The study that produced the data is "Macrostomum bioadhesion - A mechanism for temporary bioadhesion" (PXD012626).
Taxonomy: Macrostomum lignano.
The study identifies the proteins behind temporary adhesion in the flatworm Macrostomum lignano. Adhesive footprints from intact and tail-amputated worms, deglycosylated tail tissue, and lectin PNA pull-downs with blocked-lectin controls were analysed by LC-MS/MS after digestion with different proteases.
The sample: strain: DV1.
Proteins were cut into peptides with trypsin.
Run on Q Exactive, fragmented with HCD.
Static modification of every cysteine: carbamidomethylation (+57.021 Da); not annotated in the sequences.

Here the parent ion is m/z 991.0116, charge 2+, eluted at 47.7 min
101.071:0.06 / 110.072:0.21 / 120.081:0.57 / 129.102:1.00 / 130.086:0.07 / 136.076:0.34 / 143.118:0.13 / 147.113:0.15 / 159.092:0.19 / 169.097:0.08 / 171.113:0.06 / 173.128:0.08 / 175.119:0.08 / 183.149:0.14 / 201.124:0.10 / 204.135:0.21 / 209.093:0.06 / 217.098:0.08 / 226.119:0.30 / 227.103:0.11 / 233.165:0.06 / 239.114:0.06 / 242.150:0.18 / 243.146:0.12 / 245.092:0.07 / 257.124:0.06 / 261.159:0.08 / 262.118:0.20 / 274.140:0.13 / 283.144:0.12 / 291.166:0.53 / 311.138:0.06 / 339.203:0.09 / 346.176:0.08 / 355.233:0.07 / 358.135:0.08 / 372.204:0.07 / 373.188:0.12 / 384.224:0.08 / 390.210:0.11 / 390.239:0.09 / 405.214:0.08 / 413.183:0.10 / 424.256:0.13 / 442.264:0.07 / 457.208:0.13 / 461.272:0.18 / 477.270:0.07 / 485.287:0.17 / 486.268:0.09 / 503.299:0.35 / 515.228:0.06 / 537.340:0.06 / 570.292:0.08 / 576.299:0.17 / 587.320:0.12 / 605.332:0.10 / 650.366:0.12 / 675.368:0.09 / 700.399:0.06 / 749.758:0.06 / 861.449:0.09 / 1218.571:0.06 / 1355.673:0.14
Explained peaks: [(147.11, "y(1)"), (204.14, "y(2)"), (291.17, "y(3)"), (390.24, "y(4)"), (461.27, "y(5)"), (576.30, "y(6)"), (675.37, "y(7)"), (861.45, "y(8)"), (1218.57, "y(11)"), (262.12, "b(2)"), (390.21, "b(3)"), (503.30, "b(4)"), (650.37, "b(5)"), (129.10, "y(1)-H2O"), (130.09, "y(1)-NH3"), (274.14, "y(3)-NH3"), (245.09, "b(2)-NH3"), (372.20, "b(3)-H2O"), (373.19, "b(3)-NH3"), (485.29, "b(4)-H2O"), (486.27, "b(4)-NH3"), (143.12, "internal AV-CO"), (171.11, "internal AV"), (233.17, "internal LF-CO"), (243.15, "internal NK"), (261.16, "internal LF"), (358.14, "internal NNE"), (120.08, "imm F"), (159.09, "imm W")]
Leading candidate: FNKLFINNEWVDAVSGK (very high, 99%)
Mods: none
Formula: C92H137N23O26
Monoisotopic mass: 1980.0105 Da
Matched intensity: 59%
Cleavages seen: 13 of 16
Neutral mass: 1980.009 Da
Order not shown by the fragments: F1-N2, N7-E9